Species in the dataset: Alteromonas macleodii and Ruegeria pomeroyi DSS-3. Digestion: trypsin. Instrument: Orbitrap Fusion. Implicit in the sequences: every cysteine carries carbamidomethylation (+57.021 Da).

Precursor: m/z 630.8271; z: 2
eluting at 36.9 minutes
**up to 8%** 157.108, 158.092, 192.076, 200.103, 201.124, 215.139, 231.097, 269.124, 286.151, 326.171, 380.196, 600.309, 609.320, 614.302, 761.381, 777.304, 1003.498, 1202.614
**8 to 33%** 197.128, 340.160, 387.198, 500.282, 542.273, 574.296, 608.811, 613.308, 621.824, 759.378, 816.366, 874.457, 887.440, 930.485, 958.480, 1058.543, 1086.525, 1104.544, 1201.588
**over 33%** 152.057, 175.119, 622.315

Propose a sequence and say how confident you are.
RTELMQQAQR, 99%

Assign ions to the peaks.
157.108 = y1-18 | 158.092 = y1-17 | 175.119 = y1 | 200.103 = internal QA | 231.097 = internal TE | 286.151 = y2-17 | 380.196 = b6^2 | 387.198 = b3 | 500.282 = b4 | 613.308 = b5-18 | 614.302 = b5-17 | 621.824 = parent-18^2 | 622.315 = parent-17^2 | 759.378 = b6 | 874.457 = y7 | 887.440 = b7 | 930.485 = a8 | 958.480 = b8 | 1003.498 = y8 | 1058.543 = a9 | 1086.525 = b9 | 1104.544 = y9

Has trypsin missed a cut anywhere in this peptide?
1 altogether: after R1.

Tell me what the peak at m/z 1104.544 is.
Peak m/z 1104.544 -> y9: the last 9 residues (TELMQQAQR), charge 1+.